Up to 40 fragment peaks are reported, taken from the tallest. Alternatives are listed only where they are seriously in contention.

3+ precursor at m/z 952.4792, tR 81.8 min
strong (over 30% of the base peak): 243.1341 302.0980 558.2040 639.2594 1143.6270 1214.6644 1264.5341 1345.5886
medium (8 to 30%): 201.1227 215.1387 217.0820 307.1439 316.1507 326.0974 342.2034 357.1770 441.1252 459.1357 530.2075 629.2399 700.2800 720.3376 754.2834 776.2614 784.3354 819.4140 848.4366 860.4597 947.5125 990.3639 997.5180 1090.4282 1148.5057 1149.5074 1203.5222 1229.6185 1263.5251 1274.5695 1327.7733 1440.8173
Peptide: SIDTQFMWGDSFLIAPVVEQGHLHK 90%
Modifications: none
Precursor mass error: +1.6 ppm
Share of listed intensity explained: 28%
Backbone bonds with an ion: 7 of 24
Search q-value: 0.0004
Source protein: Maltase (DPMN_083432, A0A9D3Y8W0)
Protein positions: 2626-2650
Neutral mass: 2854.416 Da
Order not shown by the fragments: S1-I2, T4-F12, P16-V17, E19-K25
Peak labels: {"201.1227": "b2", "316.1507": "b3", "357.1770": "int. VEQ", "848.4366": "y7", "947.5125": "y8", "1143.6270": "y10", "1214.6644": "y11", "1440.8173": "y13"}

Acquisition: Sample: Dreissena polymorpha. Digestion was done with trypsin. Instrument = Q Exactive HF.